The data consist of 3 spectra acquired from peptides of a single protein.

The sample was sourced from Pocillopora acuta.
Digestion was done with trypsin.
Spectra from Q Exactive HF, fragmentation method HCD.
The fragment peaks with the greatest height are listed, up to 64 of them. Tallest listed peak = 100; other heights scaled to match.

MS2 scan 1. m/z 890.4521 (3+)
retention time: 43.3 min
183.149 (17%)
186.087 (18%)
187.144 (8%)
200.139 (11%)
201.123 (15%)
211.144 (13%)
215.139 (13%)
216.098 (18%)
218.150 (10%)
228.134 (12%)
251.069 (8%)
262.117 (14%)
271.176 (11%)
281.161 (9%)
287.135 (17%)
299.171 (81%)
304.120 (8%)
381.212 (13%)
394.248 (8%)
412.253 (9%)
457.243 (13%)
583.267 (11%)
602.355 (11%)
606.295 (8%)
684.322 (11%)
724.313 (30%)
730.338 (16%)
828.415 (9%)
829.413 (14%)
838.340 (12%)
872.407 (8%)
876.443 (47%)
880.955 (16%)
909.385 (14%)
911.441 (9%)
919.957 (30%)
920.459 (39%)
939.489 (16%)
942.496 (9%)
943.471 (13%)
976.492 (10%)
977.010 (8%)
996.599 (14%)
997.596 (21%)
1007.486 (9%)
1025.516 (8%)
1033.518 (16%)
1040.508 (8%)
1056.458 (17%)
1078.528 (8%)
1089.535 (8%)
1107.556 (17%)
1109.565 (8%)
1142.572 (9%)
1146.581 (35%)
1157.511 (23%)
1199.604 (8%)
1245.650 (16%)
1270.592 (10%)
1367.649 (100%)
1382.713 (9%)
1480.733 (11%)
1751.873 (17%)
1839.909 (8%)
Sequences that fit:
#1 AVTNAFNISPGNTHVGFIVFSDYAK [99%]
Marked peaks: 876.443: y16++; 920.459: y17++ iso1; 1146.581: y10; 919.957: y17++; 287.135: internal TNA; 1751.873: y16; 730.338: y6; 1033.518: y19++; 1245.650: y11; 201.123: y2-NH3; 829.413: y7; 457.243: b5; 381.212: y3; 200.139: y2-H2O; 583.267: y5; 218.150: y2; 976.492: y18++; 1270.592: b13-NH3; 1382.713: y12; 911.441: y17-NH3++; 942.496: y8; 1142.572: y21++; 1199.604: y22++; 606.295: internal PGNTHV

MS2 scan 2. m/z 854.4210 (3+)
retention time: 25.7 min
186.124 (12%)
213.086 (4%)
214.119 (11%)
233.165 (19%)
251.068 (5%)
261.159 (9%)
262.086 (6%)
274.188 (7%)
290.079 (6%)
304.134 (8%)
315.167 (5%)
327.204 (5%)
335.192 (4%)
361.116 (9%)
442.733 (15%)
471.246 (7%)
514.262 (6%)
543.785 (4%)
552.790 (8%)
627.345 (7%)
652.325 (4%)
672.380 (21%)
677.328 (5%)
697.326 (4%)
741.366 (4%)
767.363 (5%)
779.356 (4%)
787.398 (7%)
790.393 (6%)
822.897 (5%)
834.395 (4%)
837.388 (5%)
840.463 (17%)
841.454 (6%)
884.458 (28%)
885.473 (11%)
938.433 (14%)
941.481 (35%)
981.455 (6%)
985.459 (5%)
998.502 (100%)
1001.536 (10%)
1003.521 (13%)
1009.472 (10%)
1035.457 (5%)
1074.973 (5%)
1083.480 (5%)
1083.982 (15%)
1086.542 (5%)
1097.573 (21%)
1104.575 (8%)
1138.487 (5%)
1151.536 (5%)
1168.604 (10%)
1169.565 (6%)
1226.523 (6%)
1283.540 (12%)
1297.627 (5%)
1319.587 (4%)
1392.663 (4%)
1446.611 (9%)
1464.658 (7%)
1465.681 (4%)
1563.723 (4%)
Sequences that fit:
#1 NVLKGDGGVYTC[Carbamidomethyl]EAVGGPDGNQVVR [99%]
Marked peaks: 998.502: y10; 941.481: y9; 884.458: y8; 1097.573: y11; 672.380: y6; 840.463: b9; 442.733: y8++; 1003.521: b10; 186.124: a2; 214.119: b2; 1168.604: y12; 361.116: internal C[Carbamidomethyl]EA; 1104.575: b11; 552.790: b11++; 627.345: b6; 1464.658: b14; 787.398: y7; 274.188: y2; 471.246: y9++; 290.079: internal C[Carbamidomethyl]E; 262.086: internal TC[Carbamidomethyl]; 1086.542: b11-H2O; 327.204: b3; 543.785: b11-H2O++; 697.326: b13++; 1563.723: b15; 213.086: internal PD

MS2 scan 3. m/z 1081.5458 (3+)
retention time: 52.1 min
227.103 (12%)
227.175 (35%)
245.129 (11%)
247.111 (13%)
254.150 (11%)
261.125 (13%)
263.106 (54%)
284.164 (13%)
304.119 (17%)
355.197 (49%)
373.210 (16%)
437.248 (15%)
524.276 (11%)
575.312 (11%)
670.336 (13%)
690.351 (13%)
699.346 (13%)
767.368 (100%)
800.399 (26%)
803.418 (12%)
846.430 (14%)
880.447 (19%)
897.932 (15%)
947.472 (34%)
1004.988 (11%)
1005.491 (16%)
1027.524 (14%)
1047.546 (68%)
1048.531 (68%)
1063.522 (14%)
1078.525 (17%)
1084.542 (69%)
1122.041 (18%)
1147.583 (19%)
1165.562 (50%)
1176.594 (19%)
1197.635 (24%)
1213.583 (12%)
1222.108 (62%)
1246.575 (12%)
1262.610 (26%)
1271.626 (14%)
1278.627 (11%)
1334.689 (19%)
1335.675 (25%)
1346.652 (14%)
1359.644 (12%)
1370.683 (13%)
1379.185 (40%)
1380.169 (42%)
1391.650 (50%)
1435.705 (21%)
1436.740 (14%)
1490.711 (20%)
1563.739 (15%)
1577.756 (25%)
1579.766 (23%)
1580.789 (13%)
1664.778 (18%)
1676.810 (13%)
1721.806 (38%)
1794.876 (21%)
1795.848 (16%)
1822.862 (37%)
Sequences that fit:
#1 TLSAISNILSSFDVSQSGTHIGFIPYSSSAR [99%]
Marked peaks: 767.368: y7; 1084.542: y10; 1222.108: y23++; 1165.562: y22++; 355.197: b4-H2O; 1379.185: y26++; 227.175: internal IL; 947.472: y18++; 1335.675: y25++; 1197.635: y11; 1579.766: y15; 1794.876: y17; 1435.705: y13; 1490.711: b29-NH3++; 880.447: y8; 1334.689: y12; 1122.041: y21++; 1078.525: y20++; 373.210: b4; 1005.491: y19++ iso1; 897.932: y17++; 1027.524: y9; 261.125: internal PY; 284.164: b3-H2O; 1370.683: y26-NH3++; 670.336: b7-NH3; 1213.583: y23-NH3++; 245.129: y5-H2O++; 1004.988: y19++; 1278.627: y24++

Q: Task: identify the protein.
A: Uncharacterized protein (pdam_00011689, A0A3M6URF6, Pocillopora damicornis).